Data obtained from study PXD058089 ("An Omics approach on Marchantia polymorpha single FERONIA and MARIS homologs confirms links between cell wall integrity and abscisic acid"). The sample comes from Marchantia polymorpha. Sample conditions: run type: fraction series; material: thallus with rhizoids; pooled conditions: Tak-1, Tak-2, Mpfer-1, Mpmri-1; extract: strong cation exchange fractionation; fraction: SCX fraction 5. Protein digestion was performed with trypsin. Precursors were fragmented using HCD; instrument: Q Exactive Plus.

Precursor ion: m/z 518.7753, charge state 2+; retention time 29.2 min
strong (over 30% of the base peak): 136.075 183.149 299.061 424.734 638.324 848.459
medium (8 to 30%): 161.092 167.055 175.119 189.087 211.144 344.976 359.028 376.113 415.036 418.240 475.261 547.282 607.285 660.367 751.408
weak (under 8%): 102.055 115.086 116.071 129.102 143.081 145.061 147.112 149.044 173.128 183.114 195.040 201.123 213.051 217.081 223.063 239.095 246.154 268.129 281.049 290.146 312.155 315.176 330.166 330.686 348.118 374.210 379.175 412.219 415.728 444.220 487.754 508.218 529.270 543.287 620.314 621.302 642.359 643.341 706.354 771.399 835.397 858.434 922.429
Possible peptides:
- TSPIYTQAR	0.99
Modified residues: none | Monoisotopic mass: 1035.5349 Da | Explained intensity: 56% | Backbone bonds with an ion: 7 of 8
Marked peaks: immonium Y at 136.075, a2 at 161.092, y1 at 175.119, internal-PI-CO at 183.149, b2 at 189.087, internal-PI at 211.144, y2 at 246.154, b3-H2O at 268.129, y3 at 374.210, y7-H2O 2+ at 415.728, y7 2+ at 424.734, y4 at 475.261, y5-H2O at 620.314, y5-NH3 at 621.302, y5 at 638.324, y6 at 751.408, y7 at 848.459
Probably mixed in: LSEVVEGM[Oxidation]R (2+, m/z 518.26): b2 at 201.123, b3 at 330.166, y3 at 379.175, y4 at 508.218, y5 at 607.285, y6 at 706.354, y7 at 835.397, y8 at 922.429